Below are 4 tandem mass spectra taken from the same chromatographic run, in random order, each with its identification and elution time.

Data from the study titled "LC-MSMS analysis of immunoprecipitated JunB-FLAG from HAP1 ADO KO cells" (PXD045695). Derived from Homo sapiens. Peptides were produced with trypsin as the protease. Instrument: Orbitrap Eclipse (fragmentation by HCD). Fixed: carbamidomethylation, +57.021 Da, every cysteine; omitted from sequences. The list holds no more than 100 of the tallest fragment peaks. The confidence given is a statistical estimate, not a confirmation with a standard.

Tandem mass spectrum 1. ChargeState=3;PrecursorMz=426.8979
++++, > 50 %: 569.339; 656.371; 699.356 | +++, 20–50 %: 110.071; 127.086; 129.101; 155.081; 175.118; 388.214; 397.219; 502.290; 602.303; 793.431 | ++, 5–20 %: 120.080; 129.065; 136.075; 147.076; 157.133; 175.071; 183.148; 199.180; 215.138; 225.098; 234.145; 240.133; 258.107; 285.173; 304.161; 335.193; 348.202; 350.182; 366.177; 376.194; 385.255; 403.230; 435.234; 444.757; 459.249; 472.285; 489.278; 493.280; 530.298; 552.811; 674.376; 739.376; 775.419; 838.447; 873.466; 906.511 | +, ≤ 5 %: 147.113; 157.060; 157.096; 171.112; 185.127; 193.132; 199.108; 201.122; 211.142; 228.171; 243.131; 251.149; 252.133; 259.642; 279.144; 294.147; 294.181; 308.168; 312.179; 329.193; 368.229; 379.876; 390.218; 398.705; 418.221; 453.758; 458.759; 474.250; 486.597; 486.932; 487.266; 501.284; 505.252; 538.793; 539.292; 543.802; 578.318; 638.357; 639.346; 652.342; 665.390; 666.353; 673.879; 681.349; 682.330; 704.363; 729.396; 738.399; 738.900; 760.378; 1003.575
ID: SSTPLHSPSPIR
How sure: near certain, 99%
Other possibilities: none
Peak annotations:
| m/z | ion |
|---|---|
| 110.071 | immonium H |
| 147.076 | a2 |
| 157.060 | b2-18 |
| 171.112 | internal-TP-28 |
| 175.071 | b2 |
| 175.118 | y1 |
| 183.148 | internal-PL-28 |
| 193.132 | y3^2+ |
| 199.108 | internal-TP |
| 211.142 | internal-PL |
| 225.098 | internal-HS |
| 251.149 | internal-LH |
| 258.107 | b3-18 |
| 285.173 | y5^2+ |
| 335.193 | y9^3+ |
| 348.202 | internal-PLH |
| 368.229 | y3-17 |
| 385.255 | y3 |
| 388.214 | y7-18^2+ |
| 397.219 | y7^2+ |
| 435.234 | internal-PLHS |
| 444.757 | y8-18^2+ |
| 453.758 | y8^2+ |
| 472.285 | y4 |
| 493.280 | y9-18^2+ |
| 502.290 | y9^2+ |
| 543.802 | y10-18^2+ |
| 552.811 | y10^2+ |
| 569.339 | y5 |
| 638.357 | y6-18 |
| 639.346 | y6-17 |
| 656.371 | y6 |
| 775.419 | y7-18 |
| 793.431 | y7 |
| 906.511 | y8 |
| 1003.575 | y9 |
Elution time: 24.2 minutes

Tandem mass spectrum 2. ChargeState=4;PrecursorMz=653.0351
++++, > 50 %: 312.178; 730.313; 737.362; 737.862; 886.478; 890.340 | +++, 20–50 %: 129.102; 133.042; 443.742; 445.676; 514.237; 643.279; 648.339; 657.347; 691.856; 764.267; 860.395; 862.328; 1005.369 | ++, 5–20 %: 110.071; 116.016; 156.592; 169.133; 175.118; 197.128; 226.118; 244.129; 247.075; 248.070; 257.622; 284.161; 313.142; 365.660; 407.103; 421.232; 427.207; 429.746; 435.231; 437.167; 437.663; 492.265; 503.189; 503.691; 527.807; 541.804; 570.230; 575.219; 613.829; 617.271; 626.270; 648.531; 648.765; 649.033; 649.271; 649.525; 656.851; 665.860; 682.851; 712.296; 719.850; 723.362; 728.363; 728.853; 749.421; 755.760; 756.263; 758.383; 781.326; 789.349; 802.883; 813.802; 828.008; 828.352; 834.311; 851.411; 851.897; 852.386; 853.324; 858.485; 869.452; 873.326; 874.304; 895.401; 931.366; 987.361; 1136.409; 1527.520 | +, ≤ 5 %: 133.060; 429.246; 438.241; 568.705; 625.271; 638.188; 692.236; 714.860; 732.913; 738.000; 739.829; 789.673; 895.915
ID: KDKTLYHPVSGSCMDCSESDHR
How sure: near certain, 99%
Other possibilities: none
Peak annotations:
| m/z | ion |
|---|---|
| 110.071 | immonium H |
| 133.042 | immonium C(cam) |
| 156.592 | y2^2+ |
| 169.133 | internal-PV-28 |
| 175.118 | y1 |
| 197.128 | internal-PV |
| 226.118 | b2-18 |
| 244.129 | b2 |
| 247.075 | internal-MD |
| 248.070 | internal-SC |
| 257.622 | y4^2+ |
| 284.161 | internal-PVS |
| 312.178 | y2 |
| 313.142 | y5-18^2+ |
| 365.660 | y6^2+ |
| 407.103 | internal-CMD |
| 427.207 | y3 |
| 435.231 | b7-17^2+ |
| 443.742 | b7^2+ |
| 445.676 | y7^2+ |
| 492.265 | b8^2+ |
| 503.189 | y8^2+ |
| 503.691 | y8^2+ M+1 |
| 514.237 | y4 |
| 541.804 | b9^2+ |
| 568.705 | y9^2+ |
| 575.219 | y15^3+ |
| 613.829 | b11^2+ |
| 625.271 | y5-18 |
| 643.279 | y5 |
| 648.339 | b12-18^2+ |
| 648.531 | parent-18^4+ |
| 657.347 | b12^2+ |
| 692.236 | y11^2+ |
| 712.296 | y6-18 |
| 728.363 | b13-18^2+ |
| 728.853 | b13-17^2+ |
| 730.313 | y6 |
| 737.362 | b13^2+ |
| 737.862 | b13^2+ M+1 |
| 749.421 | b6 |
| 755.760 | y13-17^2+ |
| 756.263 | y13-17^2+ M+1 |
| 764.267 | y13^2+ |
| 802.883 | b14^2+ |
| 813.802 | y14^2+ |
| 853.324 | y15-18^2+ |
| 858.485 | a7 |
| 860.395 | b15^2+ |
| 862.328 | y15^2+ |
| 869.452 | b7-17 |
| 886.478 | b7 |
| 890.340 | y7 |
| 987.361 | y8-18 |
| 1005.369 | y8 |
| 1136.409 | y9 |
| 1527.520 | y13 |
Elution time: 20.2 minutes

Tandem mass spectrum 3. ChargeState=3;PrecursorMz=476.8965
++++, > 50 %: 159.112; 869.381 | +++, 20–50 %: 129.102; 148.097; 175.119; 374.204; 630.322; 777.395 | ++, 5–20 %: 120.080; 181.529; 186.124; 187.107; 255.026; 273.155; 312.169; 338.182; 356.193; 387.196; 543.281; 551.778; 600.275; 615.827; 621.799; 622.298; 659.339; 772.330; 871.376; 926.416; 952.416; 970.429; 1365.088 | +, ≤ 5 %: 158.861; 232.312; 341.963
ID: SVSGKTPGDFYDR
How sure: near certain, 99%
Other possibilities: none
Peak annotations:
| m/z | ion |
|---|---|
| 120.080 | immonium F |
| 159.112 | a2 |
| 175.119 | y1 |
| 186.124 | internal-GK |
| 187.107 | b2 |
| 273.155 | internal-SGK |
| 374.204 | internal-SGKT |
| 543.281 | b6-17 |
| 600.275 | y4 |
| 621.799 | y11^2+ |
| 622.298 | y11^2+ M+1 |
| 772.330 | y6 |
| 869.381 | y7 |
| 952.416 | y8-18 |
| 970.429 | y8 |
Elution time: 26.0 minutes

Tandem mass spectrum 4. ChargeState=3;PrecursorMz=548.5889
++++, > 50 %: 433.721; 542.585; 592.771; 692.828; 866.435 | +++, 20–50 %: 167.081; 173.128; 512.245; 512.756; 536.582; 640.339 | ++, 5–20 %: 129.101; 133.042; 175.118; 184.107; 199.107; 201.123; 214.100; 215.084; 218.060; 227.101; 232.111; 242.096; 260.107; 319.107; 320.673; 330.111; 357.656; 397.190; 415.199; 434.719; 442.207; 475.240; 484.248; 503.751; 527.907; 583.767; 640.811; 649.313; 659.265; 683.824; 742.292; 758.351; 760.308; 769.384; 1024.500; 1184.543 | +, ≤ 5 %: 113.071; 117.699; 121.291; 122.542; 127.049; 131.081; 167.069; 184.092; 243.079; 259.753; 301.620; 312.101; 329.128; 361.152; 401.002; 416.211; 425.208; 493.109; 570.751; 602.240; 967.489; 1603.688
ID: QMSLCGTPEKSSYR
How sure: near certain, 99%
Other possibilities: none
Peak annotations:
| m/z | ion |
|---|---|
| 133.042 | immonium C(cam) |
| 173.128 | internal-SL-28 |
| 175.118 | y1 |
| 199.107 | internal-TP |
| 201.123 | internal-SL |
| 218.060 | internal-CG |
| 227.101 | internal-PE |
| 232.111 | a2 |
| 242.096 | b2-18 |
| 243.079 | b2-17 |
| 260.107 | b2 |
| 319.107 | internal-CGT |
| 320.673 | y5^2+ |
| 329.128 | b3-18 |
| 330.111 | b3-17 |
| 361.152 | internal-SLC |
| 425.208 | y3 |
| 433.721 | y7^2+ |
| 442.207 | b4-18 |
| 475.240 | y8-18^2+ |
| 484.248 | y8^2+ |
| 503.751 | y9-18^2+ |
| 512.245 | y4 |
| 512.756 | y9^2+ |
| 542.585 | parent-18^3+ |
| 583.767 | y10-18^2+ |
| 592.771 | y10^2+ |
| 602.240 | b5-18 |
| 640.339 | y5 |
| 649.313 | y11^2+ |
| 659.265 | b6-18 |
| 683.824 | y12-18^2+ |
| 692.828 | y12^2+ |
| 758.351 | y13^2+ |
| 760.308 | b7-18 |
| 769.384 | y6 |
| 866.435 | y7 |
| 967.489 | y8 |
| 1024.500 | y9 |
| 1184.543 | y10 |
Elution time: 25.0 minutes